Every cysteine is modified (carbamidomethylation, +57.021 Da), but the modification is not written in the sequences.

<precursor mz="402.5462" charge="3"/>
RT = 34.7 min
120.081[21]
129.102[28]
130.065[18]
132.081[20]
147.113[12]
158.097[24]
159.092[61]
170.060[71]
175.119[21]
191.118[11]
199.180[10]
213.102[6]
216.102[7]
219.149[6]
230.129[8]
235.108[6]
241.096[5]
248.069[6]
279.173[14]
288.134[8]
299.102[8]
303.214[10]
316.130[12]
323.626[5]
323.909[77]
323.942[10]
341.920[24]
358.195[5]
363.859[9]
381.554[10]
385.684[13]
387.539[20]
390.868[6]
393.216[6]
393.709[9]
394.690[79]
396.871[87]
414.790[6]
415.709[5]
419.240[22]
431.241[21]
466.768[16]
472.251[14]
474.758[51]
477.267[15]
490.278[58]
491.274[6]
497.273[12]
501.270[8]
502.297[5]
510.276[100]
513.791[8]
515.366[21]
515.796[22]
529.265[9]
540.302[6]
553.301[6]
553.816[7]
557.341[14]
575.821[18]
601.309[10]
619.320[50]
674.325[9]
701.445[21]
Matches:
  WASCWLVKR, 0.99
Modifications: only the fixed ones
Mass error: -0.6 ppm
Cleavages seen: 7 of 8
Precursor neutral mass: 1204.617 Da
Identified fragments:
510.276  y8^2
396.871  prec-17^3
159.092  imm. W
474.758  y7^2
515.366  y4
175.119  y1
431.241  y6^2
701.445  y5
303.214  y2
230.129  a2
501.270  y8-18^2

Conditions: Sample conditions: run type: standard. Which fragmentation method? HCD. The peptides are synthetic standards.